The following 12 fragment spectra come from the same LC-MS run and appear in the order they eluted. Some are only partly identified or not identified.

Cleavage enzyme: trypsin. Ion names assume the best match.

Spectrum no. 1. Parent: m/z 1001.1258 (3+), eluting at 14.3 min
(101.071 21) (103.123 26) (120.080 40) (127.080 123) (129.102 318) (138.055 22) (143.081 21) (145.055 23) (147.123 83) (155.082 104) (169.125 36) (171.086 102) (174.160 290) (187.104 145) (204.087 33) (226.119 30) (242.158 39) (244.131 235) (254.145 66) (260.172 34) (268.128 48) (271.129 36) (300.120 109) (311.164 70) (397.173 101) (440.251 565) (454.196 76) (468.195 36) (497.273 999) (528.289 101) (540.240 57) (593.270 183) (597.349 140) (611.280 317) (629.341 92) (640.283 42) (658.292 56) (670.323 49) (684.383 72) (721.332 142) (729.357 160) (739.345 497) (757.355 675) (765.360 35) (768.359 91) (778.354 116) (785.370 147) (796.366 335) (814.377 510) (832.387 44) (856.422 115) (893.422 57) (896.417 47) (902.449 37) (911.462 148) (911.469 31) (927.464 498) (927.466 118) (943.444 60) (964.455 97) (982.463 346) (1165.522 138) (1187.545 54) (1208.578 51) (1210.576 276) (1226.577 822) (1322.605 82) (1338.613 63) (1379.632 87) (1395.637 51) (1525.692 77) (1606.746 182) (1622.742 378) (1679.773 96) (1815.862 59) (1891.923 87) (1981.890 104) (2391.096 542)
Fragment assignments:
528.29: y6
629.34: y7
927.46: y10
1226.58: y13
1525.69: y16
1622.74: y17
1679.77: y18
2391.10: y25
155.08: b2
268.13: b3
540.24: b7
611.28: b8
765.36: b10
1322.61: b15
1379.63: b16
1208.58: y13-H2O
1187.55: y25-NH3++
593.27: b8-H2O
226.12: internal-GAP
300.12: internal-P[Oxidation]GE
397.17: internal-PP[Oxidation]GE
101.07: immonium Q
120.08: immonium F
Interpretation: GPP[Oxidation]GASGAPGPQGFQGPP[Oxidation]GEP[Oxidation]GEP[Oxidation]GQTGPAGAR (0.30)

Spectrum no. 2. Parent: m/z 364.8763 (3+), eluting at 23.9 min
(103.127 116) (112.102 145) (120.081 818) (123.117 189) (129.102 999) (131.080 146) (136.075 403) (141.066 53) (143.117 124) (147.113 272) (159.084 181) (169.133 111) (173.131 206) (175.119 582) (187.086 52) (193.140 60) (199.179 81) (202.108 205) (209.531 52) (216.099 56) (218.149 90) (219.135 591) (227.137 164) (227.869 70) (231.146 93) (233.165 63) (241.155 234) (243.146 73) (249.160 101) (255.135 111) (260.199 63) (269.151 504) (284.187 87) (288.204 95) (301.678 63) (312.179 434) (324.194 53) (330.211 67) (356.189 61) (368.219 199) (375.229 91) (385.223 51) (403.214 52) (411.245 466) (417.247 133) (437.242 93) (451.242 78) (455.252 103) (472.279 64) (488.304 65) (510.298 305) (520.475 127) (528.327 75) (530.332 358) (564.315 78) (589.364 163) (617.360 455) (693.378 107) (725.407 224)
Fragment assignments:
175.12: y1
312.18: y2
411.25: y3
725.41: y6
269.15: b2
368.22: b3
455.25: b4
437.24: b4-H2O
451.24: b8-NH3++
241.16: a2
Interpretation: [Delta:H(2)C(2)]-LEVSQVVHR (0.85)

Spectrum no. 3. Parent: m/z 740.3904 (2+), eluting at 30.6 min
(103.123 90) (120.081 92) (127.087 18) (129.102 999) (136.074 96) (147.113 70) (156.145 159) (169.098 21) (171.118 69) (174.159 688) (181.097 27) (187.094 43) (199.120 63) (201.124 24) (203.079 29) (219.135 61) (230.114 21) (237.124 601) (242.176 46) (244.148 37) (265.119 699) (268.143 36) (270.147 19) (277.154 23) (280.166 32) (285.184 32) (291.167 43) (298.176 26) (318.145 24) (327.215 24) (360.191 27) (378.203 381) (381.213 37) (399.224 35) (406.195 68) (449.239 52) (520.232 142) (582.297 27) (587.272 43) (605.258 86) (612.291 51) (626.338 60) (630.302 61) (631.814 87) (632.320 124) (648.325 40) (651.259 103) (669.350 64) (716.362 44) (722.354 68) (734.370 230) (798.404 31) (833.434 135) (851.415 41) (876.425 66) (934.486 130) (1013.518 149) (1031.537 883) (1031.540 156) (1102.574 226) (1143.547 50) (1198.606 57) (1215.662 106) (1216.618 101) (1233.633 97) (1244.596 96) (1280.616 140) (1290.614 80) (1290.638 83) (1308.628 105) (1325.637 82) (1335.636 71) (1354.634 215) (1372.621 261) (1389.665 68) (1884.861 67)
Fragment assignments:
147.11: y1
291.17: y3
406.20: y4
520.23: y5
734.37: y7
833.43: y8
934.49: y9
1031.54: y10
1102.57: y11
1215.66: y12
265.12: b2
378.20: b3
449.24: b4
129.10: y1-H2O
716.36: y7-H2O
1013.52: y10-H2O
360.19: b3-H2O
237.12: a2
169.10: internal-AP
201.12: internal-TV
270.15: internal-APT
277.15: internal-YL
280.17: internal-PTV-H2O
298.18: internal-PTV
399.22: internal-PTVT
136.07: immonium Y
Interpretation: TYLAPTVTLNN[Deamidated]GSK (0.98)

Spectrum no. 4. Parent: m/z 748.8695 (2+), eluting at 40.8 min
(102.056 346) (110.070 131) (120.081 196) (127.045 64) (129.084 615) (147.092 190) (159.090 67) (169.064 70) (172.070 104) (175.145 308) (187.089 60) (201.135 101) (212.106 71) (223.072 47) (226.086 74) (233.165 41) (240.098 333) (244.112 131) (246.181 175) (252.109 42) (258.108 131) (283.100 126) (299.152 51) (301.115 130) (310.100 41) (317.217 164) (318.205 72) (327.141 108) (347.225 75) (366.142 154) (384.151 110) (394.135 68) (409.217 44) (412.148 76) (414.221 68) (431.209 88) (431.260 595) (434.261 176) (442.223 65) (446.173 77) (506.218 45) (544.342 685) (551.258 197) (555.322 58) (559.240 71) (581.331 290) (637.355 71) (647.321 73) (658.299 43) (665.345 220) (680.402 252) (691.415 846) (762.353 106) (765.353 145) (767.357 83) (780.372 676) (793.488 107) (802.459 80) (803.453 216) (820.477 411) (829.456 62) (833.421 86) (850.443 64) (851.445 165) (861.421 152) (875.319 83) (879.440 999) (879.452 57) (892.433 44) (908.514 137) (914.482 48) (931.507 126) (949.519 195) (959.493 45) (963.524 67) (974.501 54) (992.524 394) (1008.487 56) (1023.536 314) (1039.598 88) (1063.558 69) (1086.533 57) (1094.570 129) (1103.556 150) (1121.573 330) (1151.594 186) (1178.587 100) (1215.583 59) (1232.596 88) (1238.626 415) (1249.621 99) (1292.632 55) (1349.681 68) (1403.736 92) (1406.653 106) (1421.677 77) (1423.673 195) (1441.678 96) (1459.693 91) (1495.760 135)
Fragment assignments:
347.23: y3
434.26: y4
581.33: y5
680.40: y6
793.49: y7
908.51: y8
1023.54: y9
1094.57: y10
1151.59: y11
1238.63: y12
258.11: b2
240.10: b2-H2O
384.15: b4-H2O
102.06: a1
120.08: immonium F
Interpretation: EQSGADDIVFSSLK at M+1 (0.99)

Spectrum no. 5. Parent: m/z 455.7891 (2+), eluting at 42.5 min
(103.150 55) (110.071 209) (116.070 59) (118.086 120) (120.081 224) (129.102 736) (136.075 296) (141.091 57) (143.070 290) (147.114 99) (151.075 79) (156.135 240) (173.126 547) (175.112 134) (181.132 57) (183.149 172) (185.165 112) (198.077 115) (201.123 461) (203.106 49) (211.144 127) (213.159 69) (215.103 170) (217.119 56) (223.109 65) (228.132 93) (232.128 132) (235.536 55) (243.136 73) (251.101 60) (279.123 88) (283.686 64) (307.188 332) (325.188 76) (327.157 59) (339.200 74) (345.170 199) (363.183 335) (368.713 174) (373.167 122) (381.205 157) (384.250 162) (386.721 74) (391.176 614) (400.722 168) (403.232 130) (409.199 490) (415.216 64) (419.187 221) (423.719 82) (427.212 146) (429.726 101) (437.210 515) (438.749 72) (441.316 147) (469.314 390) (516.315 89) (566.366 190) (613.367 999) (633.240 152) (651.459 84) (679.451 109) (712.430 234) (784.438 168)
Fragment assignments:
118.09: y1
232.13: y2
469.31: b4
566.37: b5
283.69: b5++
679.45: b6
215.10: y2-NH3
339.20: b3-NH3
441.32: a4
651.46: a6
Interpretation: KLNIPINV (0.65)

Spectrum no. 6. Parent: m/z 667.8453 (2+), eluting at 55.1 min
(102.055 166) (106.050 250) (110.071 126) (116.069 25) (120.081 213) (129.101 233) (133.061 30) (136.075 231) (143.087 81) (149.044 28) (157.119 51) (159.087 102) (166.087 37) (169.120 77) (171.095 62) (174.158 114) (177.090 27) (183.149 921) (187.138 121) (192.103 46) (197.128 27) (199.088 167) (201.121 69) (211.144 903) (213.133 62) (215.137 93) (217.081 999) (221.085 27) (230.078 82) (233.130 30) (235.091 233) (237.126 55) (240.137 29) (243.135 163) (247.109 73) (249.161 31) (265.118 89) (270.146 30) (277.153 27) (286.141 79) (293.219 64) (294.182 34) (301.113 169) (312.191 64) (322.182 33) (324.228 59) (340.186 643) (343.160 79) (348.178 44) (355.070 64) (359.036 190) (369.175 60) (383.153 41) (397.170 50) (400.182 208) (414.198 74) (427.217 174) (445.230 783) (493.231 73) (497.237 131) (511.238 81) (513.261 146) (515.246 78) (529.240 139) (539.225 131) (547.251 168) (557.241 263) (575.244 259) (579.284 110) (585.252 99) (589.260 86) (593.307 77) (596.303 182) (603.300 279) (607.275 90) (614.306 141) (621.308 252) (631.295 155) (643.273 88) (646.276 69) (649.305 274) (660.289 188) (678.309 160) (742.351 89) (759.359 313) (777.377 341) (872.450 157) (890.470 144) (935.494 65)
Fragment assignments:
106.05: y1
235.09: y2
348.18: y3
445.23: y4
265.12: b2
607.28: b5
678.31: b6
777.38: b7
890.47: b8
217.08: y2-H2O
427.22: y4-H2O
247.11: b2-H2O
589.26: b5-H2O
759.36: b7-H2O
872.45: b8-H2O
237.13: a2
286.14: internal-DAV
301.11: internal-NDA
324.23: internal-IPI
340.19: internal-PIE
343.16: internal-LND
400.18: internal-NDAV
414.20: internal-LNDA
102.06: immonium E
136.08: immonium Y
Interpretation: YTLNDAVIPIES (0.99)

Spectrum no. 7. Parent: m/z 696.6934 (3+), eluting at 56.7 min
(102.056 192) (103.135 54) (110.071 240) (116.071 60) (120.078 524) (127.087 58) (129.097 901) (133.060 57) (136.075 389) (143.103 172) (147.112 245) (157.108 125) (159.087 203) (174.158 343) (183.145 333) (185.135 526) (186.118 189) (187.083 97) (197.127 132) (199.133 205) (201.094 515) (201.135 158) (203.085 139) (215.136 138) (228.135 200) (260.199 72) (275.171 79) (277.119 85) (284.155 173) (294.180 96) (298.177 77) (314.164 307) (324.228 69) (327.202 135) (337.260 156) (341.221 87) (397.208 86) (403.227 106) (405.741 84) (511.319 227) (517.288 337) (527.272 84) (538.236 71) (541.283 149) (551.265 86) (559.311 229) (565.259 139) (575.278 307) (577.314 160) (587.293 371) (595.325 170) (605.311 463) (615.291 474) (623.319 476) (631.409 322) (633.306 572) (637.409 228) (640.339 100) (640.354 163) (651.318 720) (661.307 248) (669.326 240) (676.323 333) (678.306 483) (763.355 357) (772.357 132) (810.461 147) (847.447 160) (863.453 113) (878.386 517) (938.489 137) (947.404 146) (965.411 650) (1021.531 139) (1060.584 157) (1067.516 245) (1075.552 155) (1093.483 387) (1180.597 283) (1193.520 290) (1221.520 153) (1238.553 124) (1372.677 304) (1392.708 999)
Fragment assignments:
147.11: y1
275.17: y2
403.23: y3
575.28: y5
676.32: y6
763.36: y7
878.39: y8
965.41: y9
1093.48: y11
527.27: b5
640.35: b6
810.46: b8
947.40: y9-H2O
538.24: y11-H2O++
102.06: immonium E
Interpretation: AELVNLIGLAGASN[Deamidated]STGDQQK at M+1 (0.90)

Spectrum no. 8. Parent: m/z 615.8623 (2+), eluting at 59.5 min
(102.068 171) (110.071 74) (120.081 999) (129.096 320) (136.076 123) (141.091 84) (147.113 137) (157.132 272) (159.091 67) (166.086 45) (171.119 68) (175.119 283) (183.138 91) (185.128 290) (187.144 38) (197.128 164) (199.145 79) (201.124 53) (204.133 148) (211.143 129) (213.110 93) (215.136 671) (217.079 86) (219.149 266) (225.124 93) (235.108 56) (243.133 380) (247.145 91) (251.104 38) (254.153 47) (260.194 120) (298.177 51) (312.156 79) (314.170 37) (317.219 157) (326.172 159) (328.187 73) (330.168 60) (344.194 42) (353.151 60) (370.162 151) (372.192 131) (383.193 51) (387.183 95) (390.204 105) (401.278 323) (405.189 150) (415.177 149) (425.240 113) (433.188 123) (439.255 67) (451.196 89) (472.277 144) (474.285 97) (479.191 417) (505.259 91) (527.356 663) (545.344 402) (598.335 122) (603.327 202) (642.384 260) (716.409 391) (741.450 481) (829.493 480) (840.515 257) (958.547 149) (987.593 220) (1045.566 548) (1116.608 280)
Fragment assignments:
147.11: y1
204.13: y2
317.22: y3
527.36: y5
642.38: y6
741.45: y7
840.52: y8
987.59: y9
243.13: b2
390.20: b3
225.12: b2-H2O
372.19: b3-H2O
215.14: a2
312.16: internal-VDP
314.17: internal-VVD
326.17: internal-DPL
425.24: internal-VDPL
439.26: internal-DPLI
120.08: immonium F
Interpretation: ELFVVDPLIGK at M+1 (0.99)

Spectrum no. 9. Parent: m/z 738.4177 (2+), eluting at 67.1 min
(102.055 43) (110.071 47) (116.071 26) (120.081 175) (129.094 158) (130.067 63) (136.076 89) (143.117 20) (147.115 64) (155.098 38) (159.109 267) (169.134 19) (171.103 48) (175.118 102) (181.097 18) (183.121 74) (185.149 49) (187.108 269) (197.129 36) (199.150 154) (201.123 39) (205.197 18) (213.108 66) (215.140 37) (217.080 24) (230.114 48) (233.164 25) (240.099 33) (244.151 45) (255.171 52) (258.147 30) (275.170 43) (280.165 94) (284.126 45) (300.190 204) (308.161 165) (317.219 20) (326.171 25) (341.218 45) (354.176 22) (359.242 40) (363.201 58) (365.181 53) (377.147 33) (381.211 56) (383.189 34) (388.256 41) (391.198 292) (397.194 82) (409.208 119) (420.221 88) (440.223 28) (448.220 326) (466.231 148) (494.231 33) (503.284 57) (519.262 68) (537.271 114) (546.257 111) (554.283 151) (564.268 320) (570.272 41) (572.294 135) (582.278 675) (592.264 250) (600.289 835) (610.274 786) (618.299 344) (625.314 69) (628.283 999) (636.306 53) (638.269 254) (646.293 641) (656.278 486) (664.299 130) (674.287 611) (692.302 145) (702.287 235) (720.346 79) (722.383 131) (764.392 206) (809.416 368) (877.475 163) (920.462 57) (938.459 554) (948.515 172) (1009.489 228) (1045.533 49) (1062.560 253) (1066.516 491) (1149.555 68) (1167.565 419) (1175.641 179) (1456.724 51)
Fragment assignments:
147.12: y1
275.17: y2
388.26: y3
503.28: y4
764.39: y6
877.48: y7
948.52: y8
1062.56: y9
1175.64: y10
187.11: b2
300.19: b3
258.15: y2-NH3
600.29: y5-NH3
1045.53: y9-NH3
120.08: immonium F
Interpretation: SVILNALFNDLQK at M+1 (0.99)

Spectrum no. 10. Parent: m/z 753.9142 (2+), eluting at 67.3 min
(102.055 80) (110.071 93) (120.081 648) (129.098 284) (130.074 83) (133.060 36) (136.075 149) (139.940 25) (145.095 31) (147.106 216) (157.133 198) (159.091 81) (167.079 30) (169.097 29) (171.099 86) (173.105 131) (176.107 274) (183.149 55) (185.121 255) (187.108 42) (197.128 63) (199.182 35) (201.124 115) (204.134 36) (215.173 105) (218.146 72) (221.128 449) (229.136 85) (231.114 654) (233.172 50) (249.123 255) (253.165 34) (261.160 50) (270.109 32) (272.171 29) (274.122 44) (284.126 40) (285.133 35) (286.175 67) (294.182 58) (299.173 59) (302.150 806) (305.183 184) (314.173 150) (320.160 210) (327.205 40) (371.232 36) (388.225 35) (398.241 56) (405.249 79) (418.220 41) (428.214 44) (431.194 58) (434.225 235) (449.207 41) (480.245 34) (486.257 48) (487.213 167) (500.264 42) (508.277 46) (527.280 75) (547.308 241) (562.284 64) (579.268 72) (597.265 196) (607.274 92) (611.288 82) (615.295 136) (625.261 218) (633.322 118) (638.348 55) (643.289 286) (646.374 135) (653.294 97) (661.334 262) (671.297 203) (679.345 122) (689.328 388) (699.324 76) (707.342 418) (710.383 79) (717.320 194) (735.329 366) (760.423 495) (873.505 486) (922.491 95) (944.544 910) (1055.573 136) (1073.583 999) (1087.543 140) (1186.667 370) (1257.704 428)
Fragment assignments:
305.18: y3
434.23: y4
547.31: y5
646.37: y6
760.42: y7
873.51: y8
944.54: y9
1073.58: y10
1186.67: y11
1257.70: y12
249.12: b2
320.16: b3
562.28: b5
633.32: b6
201.12: y2-NH3
231.11: b2-H2O
302.15: b3-H2O
1055.57: b10-NH3
221.13: a2
286.18: internal-TAL
299.17: internal-ALN
314.17: internal-ALE
327.21: internal-LNV
398.24: internal-ALNV
428.21: internal-EALN
102.06: immonium E
120.08: immonium F
Interpretation: FTALEALNVIESAK at M+1 (0.80); or FTAIEALNVIESAK at M+1 (0.20)

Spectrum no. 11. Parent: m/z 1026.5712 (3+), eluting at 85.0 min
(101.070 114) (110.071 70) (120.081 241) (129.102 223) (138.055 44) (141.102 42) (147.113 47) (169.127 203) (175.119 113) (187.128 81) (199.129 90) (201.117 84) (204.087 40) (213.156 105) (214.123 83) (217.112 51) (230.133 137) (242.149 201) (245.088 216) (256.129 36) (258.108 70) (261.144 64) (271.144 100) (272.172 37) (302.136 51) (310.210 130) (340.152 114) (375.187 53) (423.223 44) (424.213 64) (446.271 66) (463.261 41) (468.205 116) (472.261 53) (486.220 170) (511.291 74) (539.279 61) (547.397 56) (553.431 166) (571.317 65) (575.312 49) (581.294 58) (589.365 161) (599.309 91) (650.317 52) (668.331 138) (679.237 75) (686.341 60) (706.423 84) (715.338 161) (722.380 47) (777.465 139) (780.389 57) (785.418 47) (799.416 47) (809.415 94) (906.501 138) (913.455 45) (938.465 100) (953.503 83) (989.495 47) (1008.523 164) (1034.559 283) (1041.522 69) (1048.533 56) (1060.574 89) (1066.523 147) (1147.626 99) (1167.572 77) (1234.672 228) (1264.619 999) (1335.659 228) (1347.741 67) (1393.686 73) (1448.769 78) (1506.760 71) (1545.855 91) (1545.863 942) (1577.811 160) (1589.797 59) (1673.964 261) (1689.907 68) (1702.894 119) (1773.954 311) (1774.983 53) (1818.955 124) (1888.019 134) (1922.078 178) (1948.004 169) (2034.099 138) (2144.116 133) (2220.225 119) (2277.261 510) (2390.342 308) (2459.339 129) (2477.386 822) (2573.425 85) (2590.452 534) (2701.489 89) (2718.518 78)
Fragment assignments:
175.12: y1
446.27: y4
706.42: y6
777.47: y7
906.50: y8
1034.56: y9
1147.63: y10
1234.67: y11
1347.74: y12
1545.86: y14
1673.96: y15
1774.98: y16
1922.08: y17
2220.23: y20
2277.26: y21
2390.34: y22
2477.39: y23
2590.45: y24
2718.52: y25
486.22: b4
599.31: b5
686.34: b6
799.42: b7
1041.52: b10
2459.34: y23-H2O
2573.43: y24-NH3
2701.49: y25-NH3
340.15: b3-H2O
468.21: b4-H2O
581.29: b5-H2O
668.33: b6-H2O
242.15: internal-LQ
258.11: internal-QE
101.07: immonium Q
120.08: immonium F
Interpretation: EDLQLSLGNALFTKPTLSIQEAFLGTLR at M+2 (0.90)

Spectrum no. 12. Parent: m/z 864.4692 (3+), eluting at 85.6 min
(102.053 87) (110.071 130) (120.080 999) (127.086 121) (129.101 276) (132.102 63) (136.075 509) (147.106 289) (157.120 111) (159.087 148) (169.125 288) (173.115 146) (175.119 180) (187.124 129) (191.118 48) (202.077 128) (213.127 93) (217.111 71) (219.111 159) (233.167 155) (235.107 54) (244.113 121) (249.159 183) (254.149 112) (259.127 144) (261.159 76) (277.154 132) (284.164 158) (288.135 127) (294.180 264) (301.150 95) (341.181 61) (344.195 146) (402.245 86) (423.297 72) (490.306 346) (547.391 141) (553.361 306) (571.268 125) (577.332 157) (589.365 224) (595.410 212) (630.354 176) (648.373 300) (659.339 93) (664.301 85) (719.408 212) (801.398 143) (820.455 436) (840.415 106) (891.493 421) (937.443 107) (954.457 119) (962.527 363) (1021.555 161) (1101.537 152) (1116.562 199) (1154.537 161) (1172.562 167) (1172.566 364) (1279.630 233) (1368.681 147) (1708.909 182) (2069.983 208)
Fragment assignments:
294.18: y2
490.31: y4
577.33: y5
648.37: y6
719.41: y7
820.46: y8
891.49: y9
962.53: y10
277.15: b2
840.42: b7
954.46: b8
1101.54: b9
1172.56: b10
1368.68: b12
129.10: y1-H2O
630.35: y6-H2O
937.44: b8-NH3
1154.54: b10-H2O
249.16: a2
191.12: internal-FA-CO
219.11: internal-FA
233.17: internal-FL-CO
261.16: internal-FL
344.20: internal-PVF
120.08: immonium F
136.08: immonium Y
Interpretation: YLYDTLANFAPVFLAATAASPVFK at M+1 (0.90)